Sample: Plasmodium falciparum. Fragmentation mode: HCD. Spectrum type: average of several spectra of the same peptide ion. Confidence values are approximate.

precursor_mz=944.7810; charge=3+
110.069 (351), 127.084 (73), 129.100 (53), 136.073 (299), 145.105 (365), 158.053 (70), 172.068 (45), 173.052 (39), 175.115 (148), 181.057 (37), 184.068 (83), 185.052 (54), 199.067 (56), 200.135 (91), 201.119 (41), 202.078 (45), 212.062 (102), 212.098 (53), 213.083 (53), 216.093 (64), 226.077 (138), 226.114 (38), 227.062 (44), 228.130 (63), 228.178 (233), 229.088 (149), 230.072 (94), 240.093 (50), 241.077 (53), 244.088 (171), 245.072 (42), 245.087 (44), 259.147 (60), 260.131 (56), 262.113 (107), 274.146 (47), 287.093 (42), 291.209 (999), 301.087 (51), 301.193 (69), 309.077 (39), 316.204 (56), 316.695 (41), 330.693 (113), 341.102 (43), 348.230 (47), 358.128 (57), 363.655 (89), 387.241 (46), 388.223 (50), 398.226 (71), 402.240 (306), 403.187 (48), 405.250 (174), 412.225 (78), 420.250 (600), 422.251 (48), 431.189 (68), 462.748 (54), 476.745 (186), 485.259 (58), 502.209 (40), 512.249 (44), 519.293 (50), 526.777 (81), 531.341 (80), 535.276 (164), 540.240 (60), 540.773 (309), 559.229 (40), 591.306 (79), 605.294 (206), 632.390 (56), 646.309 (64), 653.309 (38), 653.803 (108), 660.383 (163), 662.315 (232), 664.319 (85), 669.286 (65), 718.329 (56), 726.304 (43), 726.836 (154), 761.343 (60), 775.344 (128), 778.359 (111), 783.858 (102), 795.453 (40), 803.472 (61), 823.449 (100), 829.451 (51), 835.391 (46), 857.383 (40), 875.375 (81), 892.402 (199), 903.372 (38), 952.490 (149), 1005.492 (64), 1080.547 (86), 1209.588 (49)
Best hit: (+144.10)-NK(+144.10)EYEQENENFNINNEDEK(+144.10) (prob. 0.99)
Mods: an iTRAQ 4-plex tag on the N-terminus, an iTRAQ 4-plex tag on K2 and an iTRAQ 4-plex tag on K19; Molecular formula: C111[13C]9H182N31[15N]3O45; Calculated mass: 2831.3211 Da; Explained intensity: 65%
Ion assignments:
ion	m/z
immonium Y	136.073
tag ion	145.105
int. NI-28	200.135
int. EN-28	216.093
int. EN-18	226.077
int. ED-18	227.062
int. NI	228.130
int. NN	229.088
int. EN	244.088
int. ED	245.072
int. EN M+1	245.087
b1	259.147
int. NF	262.113
y1	291.209
b3^2	330.693
int. NEN	358.128
y2-18	402.240
b4^2	412.225
y2	420.250
b5^2	476.745
b2	531.341
y3	535.276
b6^2	540.773
b7^2	605.294
a3	632.390
y4-18	646.309
b8-18^2	653.309
b8-17^2	653.803
b3	660.383
b8^2	662.315
y4	664.319
b9-17^2	718.329
b9^2	726.836
y5-17	761.343
b10-17^2	775.344
y5	778.359
b10^2	783.858
a4	795.453
b4	823.449
b11^2	857.383
y6-17	875.375
y6	892.402
b5	952.490
y7	1005.492
b6	1080.547
b7	1209.588